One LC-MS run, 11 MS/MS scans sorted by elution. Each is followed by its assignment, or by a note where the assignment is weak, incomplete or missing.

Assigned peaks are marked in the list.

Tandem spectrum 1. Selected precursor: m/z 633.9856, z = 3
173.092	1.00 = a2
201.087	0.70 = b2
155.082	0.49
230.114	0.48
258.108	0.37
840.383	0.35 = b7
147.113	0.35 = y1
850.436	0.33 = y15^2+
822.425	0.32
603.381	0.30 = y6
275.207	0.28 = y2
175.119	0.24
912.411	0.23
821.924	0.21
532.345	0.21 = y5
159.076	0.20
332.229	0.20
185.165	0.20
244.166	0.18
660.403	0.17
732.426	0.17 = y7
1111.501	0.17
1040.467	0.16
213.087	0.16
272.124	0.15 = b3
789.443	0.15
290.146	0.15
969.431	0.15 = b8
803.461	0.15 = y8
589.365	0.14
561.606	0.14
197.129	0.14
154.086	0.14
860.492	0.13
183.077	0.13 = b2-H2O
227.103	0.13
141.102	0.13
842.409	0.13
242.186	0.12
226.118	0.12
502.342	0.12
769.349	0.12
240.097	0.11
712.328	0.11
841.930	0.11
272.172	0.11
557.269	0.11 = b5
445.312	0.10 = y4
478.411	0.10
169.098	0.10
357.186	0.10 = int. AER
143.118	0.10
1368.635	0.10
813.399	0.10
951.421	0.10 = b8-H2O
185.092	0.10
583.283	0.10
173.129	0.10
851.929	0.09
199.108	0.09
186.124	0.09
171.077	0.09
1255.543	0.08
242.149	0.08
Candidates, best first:
1) AEAERPE(+57.02)EQAEASGLKK: long shot, 35%
2) AEAERPEEQAEASGLK(+57.02)K: long shot, 20%
3) AEAERPEEQAE(+57.02)ASGLKK: long shot, 15%
Localization is not certain.

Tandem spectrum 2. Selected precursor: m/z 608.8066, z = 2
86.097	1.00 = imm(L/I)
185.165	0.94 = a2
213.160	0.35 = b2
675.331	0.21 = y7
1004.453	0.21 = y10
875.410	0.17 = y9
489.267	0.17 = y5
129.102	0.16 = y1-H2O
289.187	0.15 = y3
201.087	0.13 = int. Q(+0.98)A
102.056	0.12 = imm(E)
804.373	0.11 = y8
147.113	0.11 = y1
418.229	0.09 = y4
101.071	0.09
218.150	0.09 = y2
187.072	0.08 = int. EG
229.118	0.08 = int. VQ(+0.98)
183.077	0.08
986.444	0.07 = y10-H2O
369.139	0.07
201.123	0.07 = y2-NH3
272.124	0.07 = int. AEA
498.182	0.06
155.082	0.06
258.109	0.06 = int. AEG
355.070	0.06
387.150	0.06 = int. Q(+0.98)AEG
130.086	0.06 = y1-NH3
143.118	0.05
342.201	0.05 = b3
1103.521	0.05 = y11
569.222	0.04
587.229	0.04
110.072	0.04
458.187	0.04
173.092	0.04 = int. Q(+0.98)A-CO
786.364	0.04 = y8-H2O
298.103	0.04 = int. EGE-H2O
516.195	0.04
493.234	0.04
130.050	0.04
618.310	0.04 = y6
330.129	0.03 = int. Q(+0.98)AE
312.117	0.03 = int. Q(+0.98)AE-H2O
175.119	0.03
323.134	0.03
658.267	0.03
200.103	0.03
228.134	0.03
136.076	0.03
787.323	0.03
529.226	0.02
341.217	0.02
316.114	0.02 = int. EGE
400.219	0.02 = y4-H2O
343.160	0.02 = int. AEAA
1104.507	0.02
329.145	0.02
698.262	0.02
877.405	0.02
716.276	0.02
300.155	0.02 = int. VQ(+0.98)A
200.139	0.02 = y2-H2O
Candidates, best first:
1) IVQ(+0.98)AEGEAEAAK: near certain, 99%
Chemical formula: C51H85N13O21
Cleavages seen: 11 of 11

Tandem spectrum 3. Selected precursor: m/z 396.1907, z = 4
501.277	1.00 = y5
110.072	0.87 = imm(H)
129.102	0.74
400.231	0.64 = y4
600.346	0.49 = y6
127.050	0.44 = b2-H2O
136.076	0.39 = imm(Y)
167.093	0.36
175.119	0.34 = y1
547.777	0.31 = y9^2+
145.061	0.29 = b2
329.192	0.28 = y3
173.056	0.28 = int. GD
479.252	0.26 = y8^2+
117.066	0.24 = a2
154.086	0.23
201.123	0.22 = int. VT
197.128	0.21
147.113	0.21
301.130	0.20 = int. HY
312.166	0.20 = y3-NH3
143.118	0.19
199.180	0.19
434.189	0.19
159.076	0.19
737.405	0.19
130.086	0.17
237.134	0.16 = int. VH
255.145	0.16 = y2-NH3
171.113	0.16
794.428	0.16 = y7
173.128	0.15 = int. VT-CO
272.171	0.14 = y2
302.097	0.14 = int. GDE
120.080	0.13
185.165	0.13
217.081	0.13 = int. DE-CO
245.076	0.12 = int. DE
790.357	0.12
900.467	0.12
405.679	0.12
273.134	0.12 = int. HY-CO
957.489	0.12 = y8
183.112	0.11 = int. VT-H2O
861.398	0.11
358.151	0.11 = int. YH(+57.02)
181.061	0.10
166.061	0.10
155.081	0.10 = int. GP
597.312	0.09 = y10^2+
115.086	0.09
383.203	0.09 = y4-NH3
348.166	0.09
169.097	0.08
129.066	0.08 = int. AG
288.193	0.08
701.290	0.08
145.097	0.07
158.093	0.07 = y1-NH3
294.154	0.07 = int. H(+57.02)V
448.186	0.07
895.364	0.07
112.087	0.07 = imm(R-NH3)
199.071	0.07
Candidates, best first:
1) SGDEVHYH(+57.02)VTAGPR: toss-up, 55%
2) SGDEVH(+57.02)YHVTAGPR: long shot, 20%
Localization is not certain.

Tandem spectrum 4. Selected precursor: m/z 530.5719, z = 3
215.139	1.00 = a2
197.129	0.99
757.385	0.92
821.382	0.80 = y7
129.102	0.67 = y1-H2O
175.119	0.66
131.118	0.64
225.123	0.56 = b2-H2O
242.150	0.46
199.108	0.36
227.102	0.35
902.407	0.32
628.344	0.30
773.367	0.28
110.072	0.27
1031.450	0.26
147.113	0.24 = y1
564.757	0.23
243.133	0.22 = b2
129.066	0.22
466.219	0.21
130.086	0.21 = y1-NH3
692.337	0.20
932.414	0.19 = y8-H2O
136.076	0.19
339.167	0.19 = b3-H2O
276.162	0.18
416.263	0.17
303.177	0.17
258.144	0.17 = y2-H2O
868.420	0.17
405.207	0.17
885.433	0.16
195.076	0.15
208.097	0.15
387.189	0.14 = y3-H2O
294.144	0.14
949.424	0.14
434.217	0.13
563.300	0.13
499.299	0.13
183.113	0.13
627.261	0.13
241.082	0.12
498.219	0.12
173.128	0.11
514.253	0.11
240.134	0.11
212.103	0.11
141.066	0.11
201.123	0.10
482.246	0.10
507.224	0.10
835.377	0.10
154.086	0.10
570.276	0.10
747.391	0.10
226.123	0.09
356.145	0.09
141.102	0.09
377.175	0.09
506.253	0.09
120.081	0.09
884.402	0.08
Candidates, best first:
1) ELNPE(+57.02)EGEMVEEK: long shot, 25%
2) ELNPEE(+57.02)GEMVEEK: long shot, 10%
Localization is not certain.

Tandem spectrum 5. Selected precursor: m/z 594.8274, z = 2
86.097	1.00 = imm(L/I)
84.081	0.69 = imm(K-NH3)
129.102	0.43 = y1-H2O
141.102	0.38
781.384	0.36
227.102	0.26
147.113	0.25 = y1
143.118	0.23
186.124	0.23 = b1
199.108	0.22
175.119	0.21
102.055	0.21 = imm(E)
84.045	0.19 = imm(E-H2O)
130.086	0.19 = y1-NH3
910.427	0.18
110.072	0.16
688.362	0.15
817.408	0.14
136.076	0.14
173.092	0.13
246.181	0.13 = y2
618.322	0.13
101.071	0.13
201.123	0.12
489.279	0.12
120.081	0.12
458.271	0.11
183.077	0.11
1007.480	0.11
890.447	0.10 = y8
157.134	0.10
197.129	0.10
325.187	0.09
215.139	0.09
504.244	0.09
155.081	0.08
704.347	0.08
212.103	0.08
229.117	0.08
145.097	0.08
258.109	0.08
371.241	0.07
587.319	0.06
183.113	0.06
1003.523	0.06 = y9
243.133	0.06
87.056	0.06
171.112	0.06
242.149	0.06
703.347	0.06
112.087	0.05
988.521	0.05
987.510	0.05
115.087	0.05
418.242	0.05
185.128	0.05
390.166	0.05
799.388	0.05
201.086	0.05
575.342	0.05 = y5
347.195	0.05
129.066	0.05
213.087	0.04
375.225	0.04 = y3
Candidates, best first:
1) (+57.02)-KLEADSLEVK: toss-up, 45%
2) K(+57.02)LEADSLEVK: long shot, 30%
Localization is not certain.

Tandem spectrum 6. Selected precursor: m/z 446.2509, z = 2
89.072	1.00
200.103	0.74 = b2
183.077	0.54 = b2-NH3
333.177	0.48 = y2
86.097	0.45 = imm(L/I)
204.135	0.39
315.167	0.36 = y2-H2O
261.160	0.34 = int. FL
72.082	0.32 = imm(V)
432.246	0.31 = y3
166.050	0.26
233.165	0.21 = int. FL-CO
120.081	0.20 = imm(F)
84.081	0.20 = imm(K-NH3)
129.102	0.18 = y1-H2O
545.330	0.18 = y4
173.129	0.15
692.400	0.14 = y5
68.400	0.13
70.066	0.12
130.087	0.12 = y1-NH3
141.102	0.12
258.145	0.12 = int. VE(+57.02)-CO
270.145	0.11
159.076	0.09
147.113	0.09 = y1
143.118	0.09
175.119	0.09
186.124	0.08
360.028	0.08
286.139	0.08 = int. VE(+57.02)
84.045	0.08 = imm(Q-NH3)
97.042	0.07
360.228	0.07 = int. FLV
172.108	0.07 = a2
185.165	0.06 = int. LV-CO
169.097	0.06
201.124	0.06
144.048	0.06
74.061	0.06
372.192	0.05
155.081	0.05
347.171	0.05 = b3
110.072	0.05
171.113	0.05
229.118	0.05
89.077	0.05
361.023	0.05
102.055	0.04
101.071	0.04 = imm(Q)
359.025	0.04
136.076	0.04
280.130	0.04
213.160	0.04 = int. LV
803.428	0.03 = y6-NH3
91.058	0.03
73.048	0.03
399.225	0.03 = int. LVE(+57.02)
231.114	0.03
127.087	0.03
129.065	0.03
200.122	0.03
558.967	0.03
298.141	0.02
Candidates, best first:
1) AQFLVE(+57.02)K: likely, 75%

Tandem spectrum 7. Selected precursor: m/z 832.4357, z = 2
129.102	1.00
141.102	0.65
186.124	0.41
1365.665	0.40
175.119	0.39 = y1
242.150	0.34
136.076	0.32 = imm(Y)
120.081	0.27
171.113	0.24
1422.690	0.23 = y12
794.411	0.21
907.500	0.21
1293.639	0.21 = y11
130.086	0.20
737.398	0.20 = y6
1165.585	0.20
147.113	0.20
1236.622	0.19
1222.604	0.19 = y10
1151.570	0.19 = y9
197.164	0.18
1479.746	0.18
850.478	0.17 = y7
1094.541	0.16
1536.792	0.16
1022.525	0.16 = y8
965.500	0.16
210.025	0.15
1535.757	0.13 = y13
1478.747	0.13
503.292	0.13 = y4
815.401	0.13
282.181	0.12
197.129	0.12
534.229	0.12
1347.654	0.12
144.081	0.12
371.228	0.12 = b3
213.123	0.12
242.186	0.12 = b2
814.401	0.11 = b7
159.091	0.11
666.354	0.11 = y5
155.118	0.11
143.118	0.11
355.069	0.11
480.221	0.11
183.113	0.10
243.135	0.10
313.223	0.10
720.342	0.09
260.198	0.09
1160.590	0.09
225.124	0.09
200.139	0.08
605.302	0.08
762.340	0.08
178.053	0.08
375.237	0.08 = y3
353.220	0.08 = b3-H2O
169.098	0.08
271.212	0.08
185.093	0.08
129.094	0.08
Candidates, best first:
1) KLEAAED(+57.02)IAYQLSR: toss-up, 40%
2) KLEAAE(+57.02)DIAYQLSR: long shot, 20%
3) (+57.02)-KLEAAEDIAYQLSR: long shot, 10%
Localization is not certain.

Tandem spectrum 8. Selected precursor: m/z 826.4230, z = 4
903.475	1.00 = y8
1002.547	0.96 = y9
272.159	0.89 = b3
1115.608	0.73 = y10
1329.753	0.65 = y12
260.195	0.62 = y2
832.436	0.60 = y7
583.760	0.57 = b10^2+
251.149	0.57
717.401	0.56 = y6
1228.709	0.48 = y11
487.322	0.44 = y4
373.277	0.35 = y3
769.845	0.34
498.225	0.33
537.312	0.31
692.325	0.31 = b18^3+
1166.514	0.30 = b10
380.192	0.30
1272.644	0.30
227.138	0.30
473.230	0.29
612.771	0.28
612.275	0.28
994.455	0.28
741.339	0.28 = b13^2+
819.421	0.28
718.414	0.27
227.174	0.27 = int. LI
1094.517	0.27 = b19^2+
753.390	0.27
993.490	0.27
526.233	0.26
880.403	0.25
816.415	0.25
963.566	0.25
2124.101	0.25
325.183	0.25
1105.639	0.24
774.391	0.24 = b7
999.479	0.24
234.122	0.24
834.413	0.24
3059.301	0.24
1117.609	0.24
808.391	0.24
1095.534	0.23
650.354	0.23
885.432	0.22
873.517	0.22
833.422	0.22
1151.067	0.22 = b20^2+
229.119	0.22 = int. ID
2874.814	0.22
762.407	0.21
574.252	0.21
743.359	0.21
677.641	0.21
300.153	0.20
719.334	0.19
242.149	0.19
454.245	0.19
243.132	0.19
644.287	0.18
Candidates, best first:
1) TAVIDHHNYDISDLGQH(+57.02)TLIVADTENLLK: toss-up, 45%
2) TAVIDHHNYDISD(+57.02)LGQHTLIVADTENLLK: long shot, 25%
Localization is not certain.

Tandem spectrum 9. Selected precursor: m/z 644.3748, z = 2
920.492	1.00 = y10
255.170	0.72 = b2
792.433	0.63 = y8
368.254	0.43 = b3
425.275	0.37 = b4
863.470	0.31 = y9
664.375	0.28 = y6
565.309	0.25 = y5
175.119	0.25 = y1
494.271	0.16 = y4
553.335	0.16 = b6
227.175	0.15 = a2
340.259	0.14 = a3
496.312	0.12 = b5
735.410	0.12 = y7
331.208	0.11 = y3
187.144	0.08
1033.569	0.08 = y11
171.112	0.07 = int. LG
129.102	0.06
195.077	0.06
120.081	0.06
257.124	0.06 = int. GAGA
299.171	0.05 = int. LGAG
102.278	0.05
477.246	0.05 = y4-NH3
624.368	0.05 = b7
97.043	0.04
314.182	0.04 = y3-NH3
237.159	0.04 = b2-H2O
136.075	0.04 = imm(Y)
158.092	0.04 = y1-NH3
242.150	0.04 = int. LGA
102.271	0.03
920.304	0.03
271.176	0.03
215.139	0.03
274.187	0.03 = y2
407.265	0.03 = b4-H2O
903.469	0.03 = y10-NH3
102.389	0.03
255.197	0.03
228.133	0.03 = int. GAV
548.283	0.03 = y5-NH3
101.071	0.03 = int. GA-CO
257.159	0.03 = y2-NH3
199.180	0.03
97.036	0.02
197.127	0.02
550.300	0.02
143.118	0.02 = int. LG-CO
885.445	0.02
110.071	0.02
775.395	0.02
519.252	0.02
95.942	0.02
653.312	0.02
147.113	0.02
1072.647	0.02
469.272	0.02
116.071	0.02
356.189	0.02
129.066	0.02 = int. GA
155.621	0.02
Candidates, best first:
1) (+27.99)-LLLGAGAVAYGVR: very likely, 90%
Chemical formula: C59H98N16O16
Cleavages seen: 11 of 12

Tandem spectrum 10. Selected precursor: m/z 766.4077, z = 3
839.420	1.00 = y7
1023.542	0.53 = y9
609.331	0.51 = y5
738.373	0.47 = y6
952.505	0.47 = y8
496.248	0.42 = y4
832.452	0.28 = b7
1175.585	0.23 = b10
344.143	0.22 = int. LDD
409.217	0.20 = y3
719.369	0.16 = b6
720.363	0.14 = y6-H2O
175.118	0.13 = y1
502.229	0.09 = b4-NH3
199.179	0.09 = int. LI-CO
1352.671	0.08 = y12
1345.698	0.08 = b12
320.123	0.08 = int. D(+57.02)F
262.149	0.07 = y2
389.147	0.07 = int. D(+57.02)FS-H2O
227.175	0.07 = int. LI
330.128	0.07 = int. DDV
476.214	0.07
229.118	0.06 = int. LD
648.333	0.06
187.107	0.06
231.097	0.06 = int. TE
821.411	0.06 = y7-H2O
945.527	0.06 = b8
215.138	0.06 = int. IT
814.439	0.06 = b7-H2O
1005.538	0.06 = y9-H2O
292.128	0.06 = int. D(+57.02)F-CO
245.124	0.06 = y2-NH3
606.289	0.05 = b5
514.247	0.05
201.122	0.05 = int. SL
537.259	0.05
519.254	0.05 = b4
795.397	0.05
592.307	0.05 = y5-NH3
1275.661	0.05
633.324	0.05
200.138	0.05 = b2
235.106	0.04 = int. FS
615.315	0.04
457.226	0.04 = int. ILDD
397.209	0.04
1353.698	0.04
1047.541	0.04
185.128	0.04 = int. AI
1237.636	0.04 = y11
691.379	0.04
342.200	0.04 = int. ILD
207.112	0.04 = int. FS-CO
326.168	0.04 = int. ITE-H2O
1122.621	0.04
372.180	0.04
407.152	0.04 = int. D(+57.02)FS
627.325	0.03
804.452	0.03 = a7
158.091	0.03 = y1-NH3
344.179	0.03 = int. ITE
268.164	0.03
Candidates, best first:
1) AKD(+57.02)FSLILDDVAITELSFSR: toss-up, 55%
2) (+57.02)-AKDFSLILDDVAITELSFSR: long shot, 15%
Localization is not certain.

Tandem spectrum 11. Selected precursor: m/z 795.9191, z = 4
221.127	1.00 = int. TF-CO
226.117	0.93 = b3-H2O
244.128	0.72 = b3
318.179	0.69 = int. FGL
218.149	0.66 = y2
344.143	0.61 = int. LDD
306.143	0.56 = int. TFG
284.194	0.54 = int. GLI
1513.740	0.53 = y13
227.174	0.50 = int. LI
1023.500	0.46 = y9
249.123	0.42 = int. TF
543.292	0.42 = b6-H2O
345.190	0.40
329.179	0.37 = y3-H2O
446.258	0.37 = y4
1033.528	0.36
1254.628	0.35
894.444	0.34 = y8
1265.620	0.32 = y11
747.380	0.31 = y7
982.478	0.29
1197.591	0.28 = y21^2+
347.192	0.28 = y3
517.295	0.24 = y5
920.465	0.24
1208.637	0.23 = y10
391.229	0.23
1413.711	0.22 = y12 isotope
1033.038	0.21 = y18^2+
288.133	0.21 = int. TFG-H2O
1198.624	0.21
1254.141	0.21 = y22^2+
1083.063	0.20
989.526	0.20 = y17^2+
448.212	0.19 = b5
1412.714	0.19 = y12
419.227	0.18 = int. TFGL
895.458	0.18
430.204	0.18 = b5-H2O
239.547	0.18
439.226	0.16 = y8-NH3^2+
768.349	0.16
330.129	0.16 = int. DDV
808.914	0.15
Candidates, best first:
1) AATFGLILDDVSLTHLTFGK(+57.02)EFTEAVEAK: likely, 65%
2) AATFGLILDDVSLTHLTFGKE(+57.02)FTEAVEAK: long shot, 5%
Localization is not certain.

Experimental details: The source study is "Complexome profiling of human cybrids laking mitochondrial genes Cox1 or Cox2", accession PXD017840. The sample originates from Homo sapiens. Complexome profiling asks how mitochondrial respiratory chain complexes and supercomplexes depend on each other structurally. Blue-native PAGE of mitochondrial complexes, lanes cut into 60 slices; in-gel reduction, alkylation, trypsin digestion; nano-LC C18 30 min gradient on Q Exactive Plus, data-dependent acquisition, label-free. Sample details: run type: fraction series; strain: 143B osteosarcoma-derived cybrid; genotype: lacking mitochondrial MT-CO1 (Cox1); extract: blue-native gel slice, in-gel tryptic digest; fraction: 37. Enzyme: trypsin. Precursors were fragmented using HCD.